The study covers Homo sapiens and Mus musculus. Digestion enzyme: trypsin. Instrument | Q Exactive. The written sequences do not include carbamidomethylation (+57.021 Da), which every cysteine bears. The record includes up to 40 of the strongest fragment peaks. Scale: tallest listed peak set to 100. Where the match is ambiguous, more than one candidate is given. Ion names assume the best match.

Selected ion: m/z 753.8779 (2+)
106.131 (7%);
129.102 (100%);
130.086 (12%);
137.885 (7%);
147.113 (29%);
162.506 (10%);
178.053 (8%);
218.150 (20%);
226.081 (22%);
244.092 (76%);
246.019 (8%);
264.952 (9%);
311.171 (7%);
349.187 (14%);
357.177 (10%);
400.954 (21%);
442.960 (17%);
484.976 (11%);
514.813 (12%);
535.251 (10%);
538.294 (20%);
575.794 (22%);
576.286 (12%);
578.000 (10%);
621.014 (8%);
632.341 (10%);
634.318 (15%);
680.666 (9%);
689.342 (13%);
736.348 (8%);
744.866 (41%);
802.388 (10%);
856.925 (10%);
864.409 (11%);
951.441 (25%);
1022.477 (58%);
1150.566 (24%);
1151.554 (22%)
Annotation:
147.11: y(1)
218.15: y(2)
349.19: y(3)
535.25: y(5)
634.32: y(6)
864.41: y(8)
951.44: y(9)
1022.48: y(10)
1150.57: y(11)
575.79: y(11) 2+
632.34: y(12) 2+
244.09: b(2)
357.18: b(3)
129.10: y(1)-H2O
130.09: y(1)-NH3
226.08: b(2)-H2O
538.29: b(5)-H2O
744.87: prec-H2O 2+
Best candidate: ENIKASTEVGEMAK
Chance of being right: 99%
Mods: none
Mass error: +1.1 ppm
From protein: Adenylate kinase 4, mitochondrial (AK4, P27144)
Species: Homo sapiens
Neutral mass: 1505.741 Da
Order not fixed by the main ion series: E1-N2, T7-E8, G10-E11